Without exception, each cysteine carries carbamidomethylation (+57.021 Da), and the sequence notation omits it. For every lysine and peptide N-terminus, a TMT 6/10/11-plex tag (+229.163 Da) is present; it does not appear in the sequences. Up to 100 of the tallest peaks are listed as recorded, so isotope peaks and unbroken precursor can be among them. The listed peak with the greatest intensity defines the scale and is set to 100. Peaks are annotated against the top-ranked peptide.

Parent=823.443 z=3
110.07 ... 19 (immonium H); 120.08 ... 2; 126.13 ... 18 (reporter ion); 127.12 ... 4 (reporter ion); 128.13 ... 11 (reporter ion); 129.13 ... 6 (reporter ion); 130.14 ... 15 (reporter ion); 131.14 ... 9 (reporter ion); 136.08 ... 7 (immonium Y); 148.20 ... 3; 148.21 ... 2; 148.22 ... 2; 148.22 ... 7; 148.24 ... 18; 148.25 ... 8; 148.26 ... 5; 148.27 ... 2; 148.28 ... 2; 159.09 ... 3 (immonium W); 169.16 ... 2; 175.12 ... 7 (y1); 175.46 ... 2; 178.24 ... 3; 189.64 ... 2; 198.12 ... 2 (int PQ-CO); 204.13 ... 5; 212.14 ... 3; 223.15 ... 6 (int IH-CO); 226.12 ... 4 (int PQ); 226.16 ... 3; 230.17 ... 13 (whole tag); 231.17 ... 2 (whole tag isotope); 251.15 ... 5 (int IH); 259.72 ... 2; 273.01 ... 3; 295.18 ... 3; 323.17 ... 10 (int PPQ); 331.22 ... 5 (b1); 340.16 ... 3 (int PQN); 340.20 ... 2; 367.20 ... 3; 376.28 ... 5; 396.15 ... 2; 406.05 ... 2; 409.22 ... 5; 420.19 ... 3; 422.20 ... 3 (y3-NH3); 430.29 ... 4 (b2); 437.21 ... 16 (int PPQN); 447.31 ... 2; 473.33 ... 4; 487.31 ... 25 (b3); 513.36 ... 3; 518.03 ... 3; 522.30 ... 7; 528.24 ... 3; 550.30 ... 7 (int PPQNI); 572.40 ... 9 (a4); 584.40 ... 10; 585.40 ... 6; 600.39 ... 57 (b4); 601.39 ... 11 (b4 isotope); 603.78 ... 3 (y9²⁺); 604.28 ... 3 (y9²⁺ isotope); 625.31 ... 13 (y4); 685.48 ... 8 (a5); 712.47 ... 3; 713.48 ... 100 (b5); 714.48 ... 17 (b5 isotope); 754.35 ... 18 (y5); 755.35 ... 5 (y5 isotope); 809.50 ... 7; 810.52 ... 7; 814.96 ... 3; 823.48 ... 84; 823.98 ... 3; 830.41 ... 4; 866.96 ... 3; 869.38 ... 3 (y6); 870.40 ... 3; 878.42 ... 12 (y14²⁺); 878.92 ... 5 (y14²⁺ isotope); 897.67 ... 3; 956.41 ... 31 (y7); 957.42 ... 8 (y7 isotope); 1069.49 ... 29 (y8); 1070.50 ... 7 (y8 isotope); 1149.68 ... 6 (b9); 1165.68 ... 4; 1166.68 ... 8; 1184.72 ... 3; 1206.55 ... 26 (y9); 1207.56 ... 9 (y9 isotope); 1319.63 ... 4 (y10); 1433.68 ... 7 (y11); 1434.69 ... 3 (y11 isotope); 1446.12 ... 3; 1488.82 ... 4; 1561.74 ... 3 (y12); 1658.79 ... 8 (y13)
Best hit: TVGLLPPQNIHISDEWYTR (0.99)
Modifications: only the fixed ones
Elemental formula: C110[13C]4H175N28[15N]O32
Theoretical neutral mass: 2467.3062 Da
Matched intensity: 68%
Bond coverage: 16 of 18
Species: Felis catus
Measured neutral mass: 2467.307 Da
Order not shown by the fragments: W16-T18

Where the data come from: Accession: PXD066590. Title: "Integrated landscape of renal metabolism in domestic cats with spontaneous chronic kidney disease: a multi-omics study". Sample from Felis catus. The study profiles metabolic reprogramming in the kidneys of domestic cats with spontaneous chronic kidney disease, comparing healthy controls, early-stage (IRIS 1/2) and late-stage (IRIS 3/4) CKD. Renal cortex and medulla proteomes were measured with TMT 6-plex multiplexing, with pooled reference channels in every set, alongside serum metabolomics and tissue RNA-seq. Recorded for this sample: material: kidney medulla. The peptides come from proteins digested with trypsin. Tandem mass spectra were obtained on Orbitrap Fusion Lumos.